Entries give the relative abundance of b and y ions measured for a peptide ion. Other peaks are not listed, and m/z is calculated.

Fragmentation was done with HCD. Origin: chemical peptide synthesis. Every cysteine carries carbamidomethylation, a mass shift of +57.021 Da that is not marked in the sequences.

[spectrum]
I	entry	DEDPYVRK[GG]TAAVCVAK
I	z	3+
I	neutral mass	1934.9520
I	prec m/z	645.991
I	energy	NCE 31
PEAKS
x=147.113 y=4.0 [y1]
x=218.150 y=6.0 [y2]
x=245.077 y=24.0 [b2]
x=317.218 y=3.0 [y3]
x=360.104 y=11.0 [b3]
x=457.157 y=1.0 [b4]
x=477.249 y=6.0 [y4]
x=576.317 y=3.0 [y5]
x=609.343 y=11.0 [y10 2+]
x=647.354 y=6.0 [y6]
x=658.877 y=10.0 [y11 2+]
x=718.392 y=7.0 [y7]
x=740.409 y=16.0 [y12 2+]
x=788.935 y=100.0 [y13 2+]
x=819.439 y=2.0 [y8]
x=846.448 y=27.0 [y14 2+]

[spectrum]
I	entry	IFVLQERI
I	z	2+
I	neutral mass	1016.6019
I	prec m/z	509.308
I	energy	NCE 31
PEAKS
x=132.102 y=1.0 [y1]
x=261.160 y=45.0 [b2]
x=288.203 y=4.0 [y2]
x=329.698 y=2.0 [y5 2+]
x=360.228 y=7.0 [b3]
x=417.246 y=7.0 [y3]
x=545.304 y=35.0 [y4]
x=658.388 y=60.0 [y5]
x=757.457 y=100.0 [y6]
x=904.525 y=38.0 [y7]

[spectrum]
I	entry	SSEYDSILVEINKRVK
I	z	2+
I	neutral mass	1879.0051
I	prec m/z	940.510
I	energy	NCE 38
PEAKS
x=147.113 y=39.7 [y1]
x=175.071 y=32.1 [b2]
x=304.114 y=69.2 [b3]
x=402.282 y=26.9 [y3]
x=467.177 y=14.1 [b4]
x=530.377 y=21.8 [y4]
x=582.204 y=19.2 [b5]
x=644.420 y=44.9 [y5]
x=669.236 y=16.7 [b6]
x=757.504 y=61.5 [y6]
x=886.547 y=79.5 [y7]
x=985.615 y=85.9 [y8]
x=1098.699 y=100.0 [y9]
x=1211.783 y=20.5 [y10]
x=1298.815 y=28.2 [y11]

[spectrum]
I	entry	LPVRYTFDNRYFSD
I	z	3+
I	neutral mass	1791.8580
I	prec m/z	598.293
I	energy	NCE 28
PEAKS
x=134.045 y=15.0 [y1]
x=211.144 y=3.0 [b2]
x=221.077 y=22.0 [y2]
x=365.716 y=3.0 [b6 2+]
x=368.145 y=2.0 [y3]
x=496.764 y=3.0 [b8 2+]
x=631.836 y=6.0 [b10 2+]
x=687.310 y=1.0 [y5]
x=713.367 y=11.0 [b11 2+]
x=742.334 y=5.0 [y11 2+]
x=786.902 y=31.0 [b12 2+]
x=791.868 y=25.0 [y12 2+]
x=801.353 y=10.0 [y6]
x=830.418 y=19.0 [b13 2+]
x=840.394 y=100.0 [y13 2+]
x=916.380 y=10.0 [y7]
x=992.520 y=2.0 [b8]
x=1063.448 y=3.0 [y8]

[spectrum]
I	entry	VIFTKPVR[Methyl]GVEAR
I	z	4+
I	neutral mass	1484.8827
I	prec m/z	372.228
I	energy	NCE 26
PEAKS
x=175.119 y=3.0 [y1]
x=213.160 y=6.0 [b2]
x=246.156 y=7.0 [y2]
x=299.847 y=4.0 [y8 3+]
x=342.545 y=5.0 [y9 3+]
x=376.228 y=5.0 [y10 3+]
x=400.741 y=4.0 [y7 2+]
x=425.251 y=66.0 [y11 3+]
x=449.267 y=100.0 [y8 2+]
x=462.945 y=28.0 [y12 3+]
x=513.314 y=42.0 [y9 2+]
x=531.289 y=1.0 [y5]
x=563.838 y=79.0 [y10 2+]
x=637.372 y=25.0 [y11 2+]

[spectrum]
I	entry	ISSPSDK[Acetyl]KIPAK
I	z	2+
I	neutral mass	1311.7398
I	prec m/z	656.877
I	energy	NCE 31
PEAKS
x=147.113 y=15.0 [y1]
x=201.123 y=9.0 [b2]
x=218.150 y=8.0 [y2]
x=315.203 y=60.0 [y3]
x=421.261 y=2.0 [y7 2+]
x=428.287 y=8.0 [y4]
x=464.777 y=7.0 [y8 2+]
x=513.303 y=100.0 [y9 2+]
x=548.306 y=5.0 [b10 2+]
x=556.382 y=4.0 [y5]
x=556.819 y=55.0 [y10 2+]
x=600.335 y=28.0 [y11 2+]
x=726.487 y=8.0 [y6]
x=757.373 y=2.0 [b7]
x=841.514 y=6.0 [y7]
x=885.468 y=12.0 [b8]
x=928.546 y=13.0 [y8]
x=998.552 y=16.0 [b9]
x=1025.599 y=31.0 [y9]
x=1112.631 y=13.0 [y10]
x=1166.642 y=2.0 [b11]
x=1199.663 y=9.0 [y11]